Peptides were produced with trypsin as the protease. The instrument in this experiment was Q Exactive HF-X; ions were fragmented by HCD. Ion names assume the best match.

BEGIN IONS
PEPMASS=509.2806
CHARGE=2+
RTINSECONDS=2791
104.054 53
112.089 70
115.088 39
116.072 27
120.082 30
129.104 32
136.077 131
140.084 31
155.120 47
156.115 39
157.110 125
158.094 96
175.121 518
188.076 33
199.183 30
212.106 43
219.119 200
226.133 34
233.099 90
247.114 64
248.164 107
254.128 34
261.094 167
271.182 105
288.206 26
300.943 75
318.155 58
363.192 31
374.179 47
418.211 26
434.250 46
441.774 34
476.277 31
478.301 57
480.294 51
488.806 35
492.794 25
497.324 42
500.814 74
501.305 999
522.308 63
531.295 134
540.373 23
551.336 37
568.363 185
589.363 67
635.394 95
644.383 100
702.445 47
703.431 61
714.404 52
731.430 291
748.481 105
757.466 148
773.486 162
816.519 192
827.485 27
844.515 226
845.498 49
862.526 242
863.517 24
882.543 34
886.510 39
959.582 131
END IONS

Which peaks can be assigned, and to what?
175.121 [y1], 261.094 [b2], 757.466 [y6], 531.295 [y4], 157.110 [y1-H2O], 644.383 [y5], 158.094 [y1-NH3], 233.099 [a2], 112.089 [immonium R-NH3], 104.054 [immonium M], 374.179 [b3], 886.510 [y7], 418.211 [y3]

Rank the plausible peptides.
MELILNER
Probability: 0.99
Could also be: -
Likely also present: RNLLAYLR, 2+, precursor 509.82. Ions: 288.206 [y2], 497.324 [b4], 522.308 [y4], 568.363 [b5], 635.394 [y5], 731.430 [b6], 748.481 [y6], 844.515 [b7], 862.526 [y7]